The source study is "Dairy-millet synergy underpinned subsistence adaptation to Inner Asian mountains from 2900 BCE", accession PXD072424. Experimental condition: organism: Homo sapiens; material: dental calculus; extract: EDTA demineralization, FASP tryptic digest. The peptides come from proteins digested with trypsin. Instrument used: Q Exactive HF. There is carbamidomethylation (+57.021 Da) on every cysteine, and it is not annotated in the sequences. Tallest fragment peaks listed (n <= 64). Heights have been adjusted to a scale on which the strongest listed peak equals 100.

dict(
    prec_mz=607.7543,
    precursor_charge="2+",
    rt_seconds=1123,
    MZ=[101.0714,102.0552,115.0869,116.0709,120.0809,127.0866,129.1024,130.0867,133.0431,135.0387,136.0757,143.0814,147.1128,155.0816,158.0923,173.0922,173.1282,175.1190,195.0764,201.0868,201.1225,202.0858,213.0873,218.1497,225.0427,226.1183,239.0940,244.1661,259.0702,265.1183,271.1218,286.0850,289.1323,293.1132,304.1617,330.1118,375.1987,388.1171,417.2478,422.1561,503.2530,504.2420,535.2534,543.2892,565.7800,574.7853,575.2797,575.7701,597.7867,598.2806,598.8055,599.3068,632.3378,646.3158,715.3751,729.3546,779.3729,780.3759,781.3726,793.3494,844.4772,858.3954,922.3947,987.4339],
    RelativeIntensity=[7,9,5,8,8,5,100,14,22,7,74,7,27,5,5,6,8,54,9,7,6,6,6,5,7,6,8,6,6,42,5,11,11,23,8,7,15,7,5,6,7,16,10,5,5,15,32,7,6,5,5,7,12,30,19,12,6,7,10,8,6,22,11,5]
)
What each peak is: E immonium at 102.06, Y immonium at 136.08, y1-NH3 at 158.09, y1 at 175.12, a2 at 265.12, b2 at 293.11, y2 at 304.16, y3 at 375.20, b3 at 422.16, y4 at 504.24, y5 at 575.28, y6 at 646.32, y7-CH4SO at 729.35, y7 at 793.35, y8-CH4SO at 858.40, y8 at 922.39, y9-CH4SO at 987.43
Possible peptides:
- YEEM[Oxidation]AAEAER (very strong)
Calculated monoisotopic mass: 1213.4921 Da
Mass error: +1.6 ppm
Share of listed intensity explained: 44%
Cleavages seen: 8 of 9
Observed mass: 1213.494 Da